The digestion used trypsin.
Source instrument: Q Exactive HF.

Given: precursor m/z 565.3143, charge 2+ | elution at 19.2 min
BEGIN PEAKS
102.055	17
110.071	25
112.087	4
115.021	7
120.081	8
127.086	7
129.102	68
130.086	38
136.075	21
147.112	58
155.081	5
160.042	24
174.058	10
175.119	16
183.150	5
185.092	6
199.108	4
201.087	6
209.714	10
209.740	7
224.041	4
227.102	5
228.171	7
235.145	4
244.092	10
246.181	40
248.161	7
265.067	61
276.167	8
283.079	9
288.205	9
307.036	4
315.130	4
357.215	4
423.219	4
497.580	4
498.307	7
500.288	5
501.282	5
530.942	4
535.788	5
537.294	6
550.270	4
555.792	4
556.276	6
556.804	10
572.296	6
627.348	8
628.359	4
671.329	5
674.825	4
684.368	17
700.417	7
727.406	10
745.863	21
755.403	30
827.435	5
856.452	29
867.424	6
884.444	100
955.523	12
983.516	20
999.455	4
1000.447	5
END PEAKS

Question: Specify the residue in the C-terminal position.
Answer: K, lysine.

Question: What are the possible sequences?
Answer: RLVEEGAEVK
Conf.: 99%
Competing matches: none found

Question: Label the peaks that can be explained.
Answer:
102.055 immonium E
112.087 immonium R-17
129.102 y1-18
130.086 y1-17
147.112 y1
228.171 y2-18
246.181 y2
357.215 y3-18
498.307 b4
556.804 precursor-17^2
627.348 b5
684.368 b6
727.406 a7
755.403 b7
856.452 a8
867.424 b8-17
884.444 b8
955.523 a9
983.516 b9

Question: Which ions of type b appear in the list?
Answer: b4, b5, b6, b7, b8 and b9.

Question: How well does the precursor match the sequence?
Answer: Taking 565.3142 as the calculated m/z, the error equals +0.1 ppm.